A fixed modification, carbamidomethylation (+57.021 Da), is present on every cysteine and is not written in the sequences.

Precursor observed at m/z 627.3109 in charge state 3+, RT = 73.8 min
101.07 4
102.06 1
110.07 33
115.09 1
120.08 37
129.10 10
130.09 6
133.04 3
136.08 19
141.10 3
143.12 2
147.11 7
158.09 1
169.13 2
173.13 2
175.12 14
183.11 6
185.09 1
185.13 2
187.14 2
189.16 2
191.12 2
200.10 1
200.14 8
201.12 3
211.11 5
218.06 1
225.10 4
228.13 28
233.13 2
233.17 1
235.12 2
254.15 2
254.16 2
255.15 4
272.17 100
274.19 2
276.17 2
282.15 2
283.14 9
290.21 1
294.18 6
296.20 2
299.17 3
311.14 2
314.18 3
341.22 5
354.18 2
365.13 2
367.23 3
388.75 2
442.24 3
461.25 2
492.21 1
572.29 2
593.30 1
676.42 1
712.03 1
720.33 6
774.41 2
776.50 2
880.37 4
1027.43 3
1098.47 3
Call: INLAQK[GG]AFCGFEDPR
Est. probability: 0.99
Molecular formula: C82H126N24O25S; Calculated mass: 1878.9047 Da; Error: +3.3 ppm; Bonds covered: 8 of 14; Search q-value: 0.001; Protein's organism: Homo sapiens; Order not shown by the fragments: I1-N2, A4-K6, G10-D13
Fragment annotation:
101.07 4 imm Q
102.06 1 imm E
110.07 33 n/a
115.09 1 n/a
120.08 37 imm F
129.10 10 n/a
130.09 6 n/a
133.04 3 imm C(cam)
136.08 19 n/a
141.10 3 n/a
143.12 2 n/a
147.11 7 n/a
158.09 1 y1-NH3
169.13 2 n/a
173.13 2 n/a
175.12 14 y1
183.11 6 n/a
185.09 1 n/a
185.13 2 int. LA
187.14 2 n/a
189.16 2 n/a
191.12 2 n/a
200.10 1 int. AQ
200.14 8 a2
201.12 3 n/a
211.11 5 b2-NH3
218.06 1 int. CG
225.10 4 n/a
228.13 28 b2
233.13 2 n/a
233.17 1 n/a
235.12 2 n/a
254.15 2 n/a
254.16 2 y2-H2O
255.15 4 y2-NH3
272.17 100 y2
274.19 2 n/a
276.17 2 n/a
282.15 2 n/a
283.14 9 n/a
290.21 1 n/a
294.18 6 n/a
296.20 2 n/a
299.17 3 int. NLA
311.14 2 n/a
314.18 3 int. K[GG]A
341.22 5 b3
354.18 2 n/a
365.13 2 int. FCG
367.23 3 n/a
388.75 2 n/a
442.24 3 int. AQK[GG]
461.25 2 int. K[GG]AF
492.21 1 n/a
572.29 2 b9-NH3(2+)
593.30 1 n/a
676.42 1 n/a
712.03 1 n/a
720.33 6 y6
774.41 2 n/a
776.50 2 n/a
880.37 4 y7
1027.43 3 y8
1098.47 3 y9

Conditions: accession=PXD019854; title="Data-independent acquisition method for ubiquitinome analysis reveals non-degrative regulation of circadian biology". Species of origin: Homo sapiens. Recorded for this sample: strain: U2OS; material: cells; treatment: MG132 (proteasome inhibitor); dose: 10 µM; time: 4 h; medium: DMEM with 10% fetal bovine serum; extract: diGly (K-ε-GG) antibody enrichment; fraction: pool P1. Protein digestion was performed with trypsin. These are HCD spectra acquired on Q Exactive.